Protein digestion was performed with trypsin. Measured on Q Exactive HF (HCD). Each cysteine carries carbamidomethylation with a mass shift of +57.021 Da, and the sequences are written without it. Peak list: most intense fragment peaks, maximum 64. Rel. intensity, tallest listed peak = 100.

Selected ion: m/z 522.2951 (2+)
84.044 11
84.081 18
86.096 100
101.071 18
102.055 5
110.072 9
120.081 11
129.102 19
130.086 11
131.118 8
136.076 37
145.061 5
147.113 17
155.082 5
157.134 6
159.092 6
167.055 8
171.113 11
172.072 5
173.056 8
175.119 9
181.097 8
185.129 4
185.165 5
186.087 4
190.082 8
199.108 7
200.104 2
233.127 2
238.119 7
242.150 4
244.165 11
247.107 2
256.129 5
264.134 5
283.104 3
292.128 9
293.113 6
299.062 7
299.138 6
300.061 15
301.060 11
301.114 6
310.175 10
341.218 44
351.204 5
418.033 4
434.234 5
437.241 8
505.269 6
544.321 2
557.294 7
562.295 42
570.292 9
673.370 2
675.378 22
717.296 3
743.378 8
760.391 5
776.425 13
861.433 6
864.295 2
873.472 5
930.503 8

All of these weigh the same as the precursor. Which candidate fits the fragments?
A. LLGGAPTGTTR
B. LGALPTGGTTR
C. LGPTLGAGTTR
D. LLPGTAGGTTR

C = LGPTLGAGTTR. Matched fragment ions of the b and y series: 5 for A, 7 for B, 10 for C and 4 for D.

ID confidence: firm
Peaks accounted for: 86.10 = imm L/I | 171.11 = b2 | 175.12 = y1 | 186.09 = int. GAG | 238.12 = int. GPT-H2O | 242.15 = int. LGA | 256.13 = int. GPT | 351.20 = b4-H2O | 434.23 = y4 | 437.24 = y9++ | 505.27 = y5 | 562.30 = y6 | 675.38 = y7 | 776.43 = y8 | 873.47 = y9 | 930.50 = y10